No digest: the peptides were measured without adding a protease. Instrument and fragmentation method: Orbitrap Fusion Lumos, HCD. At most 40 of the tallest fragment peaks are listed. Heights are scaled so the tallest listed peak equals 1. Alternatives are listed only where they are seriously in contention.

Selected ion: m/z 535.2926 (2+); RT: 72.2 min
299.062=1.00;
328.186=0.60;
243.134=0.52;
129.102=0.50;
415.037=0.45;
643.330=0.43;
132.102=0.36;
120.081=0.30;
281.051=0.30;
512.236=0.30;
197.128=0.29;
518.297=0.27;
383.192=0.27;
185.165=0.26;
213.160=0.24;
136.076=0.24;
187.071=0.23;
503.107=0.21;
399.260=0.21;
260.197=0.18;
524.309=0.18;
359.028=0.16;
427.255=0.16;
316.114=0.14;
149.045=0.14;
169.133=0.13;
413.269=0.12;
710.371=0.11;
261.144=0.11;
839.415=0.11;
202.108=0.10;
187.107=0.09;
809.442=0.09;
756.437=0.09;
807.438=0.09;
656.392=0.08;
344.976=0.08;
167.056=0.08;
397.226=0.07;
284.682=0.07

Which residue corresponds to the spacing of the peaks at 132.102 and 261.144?
The step is 129.042; glutamate (E) has residue mass 129.043 and matches it.

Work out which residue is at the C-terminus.
That is leucine or isoleucine (L/I).

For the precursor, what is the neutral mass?
Applying (m/z − 1.00728) × 2 yields 1068.571 Da.

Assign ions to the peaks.
132.102: y_1 | 261.144: y_2 | 643.330: y_6 | 213.160: b_2 | 328.186: b_3 | 427.255: b_4 | 524.309: b_5 | 809.442: b_8 | 243.134: y_2-H2O | 839.415: y_8-H2O | 185.165: a_2 | 399.260: a_4 | 316.114: int GEE | 383.192: int PVGE | 512.236: int PVGEE

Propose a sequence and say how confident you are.
IVDVPVGEEL
Confidence: high, 99%

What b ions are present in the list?
b2, b3, b4, b5 and b8.

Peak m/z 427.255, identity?
m/z 427.255 is assigned as b_4, that is, the first 4 residues (IVDV), charge 1+.

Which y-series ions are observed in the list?
y1, y2 and y6.